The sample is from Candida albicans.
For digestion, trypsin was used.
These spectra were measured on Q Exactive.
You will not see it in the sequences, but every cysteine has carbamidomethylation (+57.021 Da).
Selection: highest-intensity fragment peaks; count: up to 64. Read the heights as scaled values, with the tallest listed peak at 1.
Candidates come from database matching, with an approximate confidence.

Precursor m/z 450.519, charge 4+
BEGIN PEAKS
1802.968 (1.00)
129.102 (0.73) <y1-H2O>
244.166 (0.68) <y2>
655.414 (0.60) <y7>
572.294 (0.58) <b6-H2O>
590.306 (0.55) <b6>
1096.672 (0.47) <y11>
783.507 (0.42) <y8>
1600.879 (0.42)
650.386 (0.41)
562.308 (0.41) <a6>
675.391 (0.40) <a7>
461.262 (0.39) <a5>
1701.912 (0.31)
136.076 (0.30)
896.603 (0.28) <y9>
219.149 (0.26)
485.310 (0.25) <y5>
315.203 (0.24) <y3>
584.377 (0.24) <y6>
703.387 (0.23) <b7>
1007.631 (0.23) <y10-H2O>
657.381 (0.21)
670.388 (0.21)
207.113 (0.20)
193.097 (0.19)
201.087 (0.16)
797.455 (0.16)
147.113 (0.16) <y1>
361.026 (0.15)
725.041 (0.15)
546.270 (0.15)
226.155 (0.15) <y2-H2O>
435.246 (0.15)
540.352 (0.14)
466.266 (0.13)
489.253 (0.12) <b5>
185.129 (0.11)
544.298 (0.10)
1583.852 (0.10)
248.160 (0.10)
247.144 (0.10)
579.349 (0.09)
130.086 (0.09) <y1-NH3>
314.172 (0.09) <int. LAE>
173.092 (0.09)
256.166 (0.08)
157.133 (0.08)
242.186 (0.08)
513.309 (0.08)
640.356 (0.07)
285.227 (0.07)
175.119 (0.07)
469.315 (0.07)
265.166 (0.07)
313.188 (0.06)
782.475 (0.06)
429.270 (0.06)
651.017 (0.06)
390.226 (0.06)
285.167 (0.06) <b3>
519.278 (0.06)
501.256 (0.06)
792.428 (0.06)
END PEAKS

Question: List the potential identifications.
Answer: AGRGFTLAELKAVGIAPK
Certainty: 0.99
Alternatives: none

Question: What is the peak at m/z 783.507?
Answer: m/z 783.507 = y8; the last 8 residues (KAVGIAPK), charge 1+.

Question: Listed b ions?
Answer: b3, b5, b6 and b7.

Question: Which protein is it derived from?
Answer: Large ribosomal subunit protein eL13 (RPL13, O59931), residues 71 to 88.